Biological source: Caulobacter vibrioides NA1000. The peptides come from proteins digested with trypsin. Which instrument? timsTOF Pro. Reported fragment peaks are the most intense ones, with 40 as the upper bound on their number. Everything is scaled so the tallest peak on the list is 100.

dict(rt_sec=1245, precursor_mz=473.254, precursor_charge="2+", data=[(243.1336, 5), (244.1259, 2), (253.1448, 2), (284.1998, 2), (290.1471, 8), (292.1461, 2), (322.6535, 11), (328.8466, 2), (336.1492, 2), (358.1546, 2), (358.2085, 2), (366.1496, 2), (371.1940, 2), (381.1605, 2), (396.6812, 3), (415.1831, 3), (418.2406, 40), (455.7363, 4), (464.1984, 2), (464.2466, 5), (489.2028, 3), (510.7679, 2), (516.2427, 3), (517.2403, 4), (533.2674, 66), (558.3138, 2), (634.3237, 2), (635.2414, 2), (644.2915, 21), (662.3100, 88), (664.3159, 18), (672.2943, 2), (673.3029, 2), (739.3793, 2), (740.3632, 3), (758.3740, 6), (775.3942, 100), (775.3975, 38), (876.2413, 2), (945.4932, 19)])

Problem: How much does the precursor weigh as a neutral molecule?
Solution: 944.493 Da [(m/z − 1.00728) × 2].

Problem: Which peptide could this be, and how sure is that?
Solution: GILEDKDR
Confidence in the match: 0.99

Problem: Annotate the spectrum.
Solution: [(290.1471, "y2"), (418.2406, "y3"), (533.2674, "y4"), (662.3100, "y5"), (775.3942, "y6"), (284.1998, "b3"), (516.2427, "y4-NH3"), (322.6535, "y5-H2O^2"), (758.3740, "y6-NH3"), (464.2466, "prec-H2O^2"), (945.4932, "prec"), (243.1336, "LE internal")]

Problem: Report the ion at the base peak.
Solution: Identity of m/z 775.3942: y6 - the last 6 residues (LEDKDR), charge 1+.

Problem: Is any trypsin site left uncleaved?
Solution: No cut occurred after K6, so the count is 1.

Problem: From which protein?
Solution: NADH-quinone oxidoreductase subunit F (nuoF, A0A0H3C9B9), residues 3 to 10.